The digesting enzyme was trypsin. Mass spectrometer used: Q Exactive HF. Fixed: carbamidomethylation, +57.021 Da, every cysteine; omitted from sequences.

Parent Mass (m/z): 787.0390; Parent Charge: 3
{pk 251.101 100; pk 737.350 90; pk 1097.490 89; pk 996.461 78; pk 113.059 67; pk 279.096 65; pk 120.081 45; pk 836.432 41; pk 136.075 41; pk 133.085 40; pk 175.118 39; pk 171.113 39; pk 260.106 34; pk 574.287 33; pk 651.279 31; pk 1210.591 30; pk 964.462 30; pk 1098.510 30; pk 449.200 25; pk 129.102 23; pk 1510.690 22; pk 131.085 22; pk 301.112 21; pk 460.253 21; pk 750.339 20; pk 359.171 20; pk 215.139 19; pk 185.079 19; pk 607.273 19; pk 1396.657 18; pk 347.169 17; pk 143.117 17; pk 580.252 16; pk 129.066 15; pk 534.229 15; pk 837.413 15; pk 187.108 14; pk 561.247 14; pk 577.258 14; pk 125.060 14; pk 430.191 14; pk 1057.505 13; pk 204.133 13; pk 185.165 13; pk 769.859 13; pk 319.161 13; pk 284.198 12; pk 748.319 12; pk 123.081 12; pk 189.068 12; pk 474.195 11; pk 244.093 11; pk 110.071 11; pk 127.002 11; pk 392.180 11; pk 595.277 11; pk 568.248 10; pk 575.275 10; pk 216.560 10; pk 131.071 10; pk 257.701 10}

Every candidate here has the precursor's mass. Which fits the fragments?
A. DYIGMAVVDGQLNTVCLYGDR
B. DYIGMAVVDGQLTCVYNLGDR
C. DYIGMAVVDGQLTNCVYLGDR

It's B: DYIGMAVVDGQLTCVYNLGDR.

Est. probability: 0.99
Ions assigned: 175.118 [y1]; 347.169 [y3]; 460.253 [y4]; 574.287 [y5]; 737.350 [y6]; 836.432 [y7]; 996.461 [y8]; 1097.490 [y9]; 1210.591 [y10]; 1510.690 [y13]; 279.096 [b2]; 392.180 [b3]; 449.200 [b4]; 580.252 [b5]; 651.279 [b6]; 750.339 [b7]; 964.462 [b9]; 251.101 [a2]; 143.117 [internal IG-CO]; 171.113 [internal IG]; 189.068 [internal GM]; 215.139 [internal LT]; 260.106 [internal CV]; 301.112 [internal DGQ]; 359.171 [internal GMAV]; 136.075 [imm Y]